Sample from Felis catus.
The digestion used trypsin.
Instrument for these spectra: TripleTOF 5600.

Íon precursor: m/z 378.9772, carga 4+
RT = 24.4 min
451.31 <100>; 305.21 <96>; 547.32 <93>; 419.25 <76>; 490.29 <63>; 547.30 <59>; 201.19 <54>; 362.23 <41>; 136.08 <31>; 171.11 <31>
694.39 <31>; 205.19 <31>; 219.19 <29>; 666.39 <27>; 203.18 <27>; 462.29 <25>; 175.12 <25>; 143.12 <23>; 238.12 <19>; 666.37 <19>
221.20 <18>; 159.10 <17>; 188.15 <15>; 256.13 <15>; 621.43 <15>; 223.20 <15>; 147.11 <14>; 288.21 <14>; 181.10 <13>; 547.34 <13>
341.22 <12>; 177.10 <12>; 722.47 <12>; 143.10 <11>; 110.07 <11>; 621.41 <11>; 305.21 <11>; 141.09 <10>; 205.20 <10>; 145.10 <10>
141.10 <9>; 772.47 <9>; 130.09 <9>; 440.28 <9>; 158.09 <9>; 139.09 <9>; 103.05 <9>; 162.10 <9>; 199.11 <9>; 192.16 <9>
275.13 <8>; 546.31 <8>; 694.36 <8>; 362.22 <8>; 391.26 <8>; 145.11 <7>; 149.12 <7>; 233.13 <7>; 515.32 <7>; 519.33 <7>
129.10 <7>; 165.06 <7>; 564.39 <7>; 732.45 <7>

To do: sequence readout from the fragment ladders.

The neutral mass calculated from the precursor m/z 378.9772 and charge 4+ is 1511.880 Da.

y-ion series, C-terminus onward, starting at 19.018 (water plus a proton):
y1 451.31: +432.29 = K(+304.21)
y3 621.43: +170.12 = possibly A + V, or G + L/I
y4 722.47: +101.04 = T
Interval from the last y ion to the full peptide (MH+): 790.42 = a gap (residues unknown)

b series (read from the N-terminus; start 1.007, a proton):
b1 362.23: +361.22 = G with the terminal +304.21
b2 419.25: +57.02 = G
b3 490.29: +71.04 = A
b4 547.32: +57.03 = G
b5 694.39: +147.07 = F

From b 694.39, y 722.47 and the neutral mass: 97.03 = P

Together the steps give [iTRAQ8plex]-GGAGFPT[gap 170.12]K[iTRAQ8plex], with each open stretch written as its mass.

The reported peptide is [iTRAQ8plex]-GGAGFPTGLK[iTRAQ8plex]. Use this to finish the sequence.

- GL: calculated 170.106, observed 170.12
Total: 1511.892 Da calculated, 1511.880 Da from the precursor.

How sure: 99%
Fragment matches: internal PTG-H2O at 238.12 | internal PTG at 256.13 | intact tag at 305.21 | b1 at 362.23 | a2 at 391.26 | b2 at 419.25 | y1 at 451.31 | a3 at 462.29 | b3 at 490.29 | b4 at 547.32 | y3 at 621.43 | a5 at 666.39 | b5 at 694.39 | y4 at 722.47